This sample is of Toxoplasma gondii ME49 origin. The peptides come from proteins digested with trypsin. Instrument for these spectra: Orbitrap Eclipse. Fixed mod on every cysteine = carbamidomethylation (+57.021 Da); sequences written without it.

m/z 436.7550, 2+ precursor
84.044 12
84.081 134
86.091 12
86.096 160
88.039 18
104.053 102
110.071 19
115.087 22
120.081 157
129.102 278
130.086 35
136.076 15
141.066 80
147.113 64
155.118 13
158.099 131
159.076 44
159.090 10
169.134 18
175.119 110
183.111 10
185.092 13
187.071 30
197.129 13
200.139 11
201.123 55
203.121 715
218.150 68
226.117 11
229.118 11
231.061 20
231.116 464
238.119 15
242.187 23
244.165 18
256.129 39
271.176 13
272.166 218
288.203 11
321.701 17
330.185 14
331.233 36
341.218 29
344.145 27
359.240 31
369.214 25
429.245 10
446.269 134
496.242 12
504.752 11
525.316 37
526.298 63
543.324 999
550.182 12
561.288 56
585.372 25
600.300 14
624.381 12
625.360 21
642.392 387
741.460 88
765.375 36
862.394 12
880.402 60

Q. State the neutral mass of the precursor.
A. 871.495 Da, which is the difference m/z − 1.00728 multiplied by 2.

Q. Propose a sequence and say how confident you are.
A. MVVPSALR
Est. probability: 99%

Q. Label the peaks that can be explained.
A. 86.096 (immonium L/I) | 104.053 (immonium M) | 141.066 (internal SA-H2O) | 159.076 (internal SA) | 169.134 (internal VP-CO) | 175.119 (y1) | 185.092 (internal PS) | 197.129 (internal VP) | 203.121 (a2) | 231.116 (b2) | 238.119 (internal PSA-H2O) | 256.129 (internal PSA) | 271.176 (y2-NH3) | 272.166 (y5++) | 288.203 (y2) | 321.701 (y6++) | 330.185 (b3) | 359.240 (y3) | 369.214 (internal PSAL) | 429.245 (y4-NH3) | 446.269 (y4) | 525.316 (y5-H2O) | 526.298 (y5-NH3) | 543.324 (y5) | 624.381 (y6-H2O) | 625.360 (y6-NH3) | 642.392 (y6) | 741.460 (y7)

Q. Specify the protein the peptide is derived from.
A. Ribosomal protein RPL13A (RPL13A, A0A125YU06), residues 201 to 208.

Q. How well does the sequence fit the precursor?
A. theoretical_mz=436.7548; error=+0.6 ppm.